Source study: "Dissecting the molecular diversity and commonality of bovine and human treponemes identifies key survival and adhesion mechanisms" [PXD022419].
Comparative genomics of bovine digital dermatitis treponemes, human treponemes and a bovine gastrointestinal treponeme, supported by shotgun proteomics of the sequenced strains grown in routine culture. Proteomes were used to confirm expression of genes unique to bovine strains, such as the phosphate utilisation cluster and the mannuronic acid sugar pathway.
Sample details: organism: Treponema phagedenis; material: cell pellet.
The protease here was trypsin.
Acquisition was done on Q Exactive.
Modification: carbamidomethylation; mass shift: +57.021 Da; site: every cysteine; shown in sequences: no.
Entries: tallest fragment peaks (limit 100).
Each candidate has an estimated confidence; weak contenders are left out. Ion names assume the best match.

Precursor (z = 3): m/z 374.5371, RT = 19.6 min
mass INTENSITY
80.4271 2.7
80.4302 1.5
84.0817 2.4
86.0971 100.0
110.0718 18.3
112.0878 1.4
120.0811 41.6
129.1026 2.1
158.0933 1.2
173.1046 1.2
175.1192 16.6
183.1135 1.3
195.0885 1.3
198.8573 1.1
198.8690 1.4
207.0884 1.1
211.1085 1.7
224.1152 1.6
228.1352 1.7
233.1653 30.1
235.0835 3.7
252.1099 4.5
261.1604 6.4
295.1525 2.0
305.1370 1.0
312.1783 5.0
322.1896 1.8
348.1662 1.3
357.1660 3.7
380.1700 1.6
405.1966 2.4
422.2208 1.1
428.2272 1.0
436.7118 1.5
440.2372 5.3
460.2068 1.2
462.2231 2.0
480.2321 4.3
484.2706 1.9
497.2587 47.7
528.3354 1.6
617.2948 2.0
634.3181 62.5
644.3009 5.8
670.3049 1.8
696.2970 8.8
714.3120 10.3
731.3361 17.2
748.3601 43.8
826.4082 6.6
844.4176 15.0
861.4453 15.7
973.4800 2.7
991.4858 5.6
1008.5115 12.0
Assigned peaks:
86.10	immonium L/I
634.32	y5
497.26	y4
748.36	y6
120.08	immonium F
233.17	a2
110.07	immonium H
731.34	y6-NH3
175.12	y1
861.45	y7
844.42	y7-NH3
1008.51	y8
261.16	b2
991.49	y8-NH3
440.24	y3
312.18	y2
252.11	int. NH
480.23	y4-NH3
617.29	y5-NH3
295.15	y2-NH3
228.14	int. LN
224.12	int. NH-CO
112.09	immonium R-NH3
195.09	int. HG
460.21	int. HGQH
158.09	y1-NH3
Peptide candidates:
1. IFLNHGQHR (prob. 99%)
Elemental formula: C50H76N18O12 | Calculated monoisotopic mass: 1120.5890 Da | Intensity explained: 86% | Precursor neutral mass: 1120.589 Da | Specificity: one end was not made by the enzyme | Order not fixed by the main ion series: none